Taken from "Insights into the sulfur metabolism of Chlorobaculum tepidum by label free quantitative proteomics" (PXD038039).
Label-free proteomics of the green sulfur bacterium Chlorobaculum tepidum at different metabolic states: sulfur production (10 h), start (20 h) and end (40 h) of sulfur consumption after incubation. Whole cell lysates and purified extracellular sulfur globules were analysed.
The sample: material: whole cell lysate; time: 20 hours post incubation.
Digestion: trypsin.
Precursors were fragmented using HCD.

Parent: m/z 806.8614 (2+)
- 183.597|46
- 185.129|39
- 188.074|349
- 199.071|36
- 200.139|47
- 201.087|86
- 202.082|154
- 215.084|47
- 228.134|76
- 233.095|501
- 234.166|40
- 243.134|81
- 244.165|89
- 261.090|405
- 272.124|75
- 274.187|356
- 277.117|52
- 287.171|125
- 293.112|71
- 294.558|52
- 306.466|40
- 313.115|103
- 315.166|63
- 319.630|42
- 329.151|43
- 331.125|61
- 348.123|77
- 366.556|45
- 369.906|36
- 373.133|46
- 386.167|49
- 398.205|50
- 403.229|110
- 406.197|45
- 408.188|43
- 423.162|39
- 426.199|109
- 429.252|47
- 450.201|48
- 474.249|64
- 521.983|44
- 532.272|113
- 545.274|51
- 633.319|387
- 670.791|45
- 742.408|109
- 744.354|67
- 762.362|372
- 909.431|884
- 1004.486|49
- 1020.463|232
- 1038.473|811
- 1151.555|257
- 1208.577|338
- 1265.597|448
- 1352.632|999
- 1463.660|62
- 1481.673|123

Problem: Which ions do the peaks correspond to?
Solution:
- y2, 274.187
- y3, 403.229
- y4, 532.272
- y5, 633.319
- y6, 762.362
- y7, 909.431
- y8, 1038.473
- y9, 1151.555
- y10, 1208.577
- y11, 1265.597
- y12, 1352.632
- y13, 1481.673
- b2, 261.090
- b3, 348.123
- y6-18, 744.354
- y8-18, 1020.463
- y13-18, 1463.660
- a2, 233.095
- int SGG, 202.082
- int GGL, 228.134
- int LE, 243.134
- int EF, 277.117
- int SGGL, 315.166
- int ESGG, 331.125

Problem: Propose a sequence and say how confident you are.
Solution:
1. MESGGLEFETEEVR [0.99]

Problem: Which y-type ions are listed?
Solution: y2, y3, y4, y5, y6, y7, y8, y9, y10, y11, y12 and y13.

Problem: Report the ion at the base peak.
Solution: Peak m/z 1352.632 -> y12: the last 12 residues (SGGLEFETEEVR), charge 1+.

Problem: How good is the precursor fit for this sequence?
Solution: -0.3 ppm, based on a calculated m/z of 806.8616.

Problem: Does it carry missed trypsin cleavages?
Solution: No, none.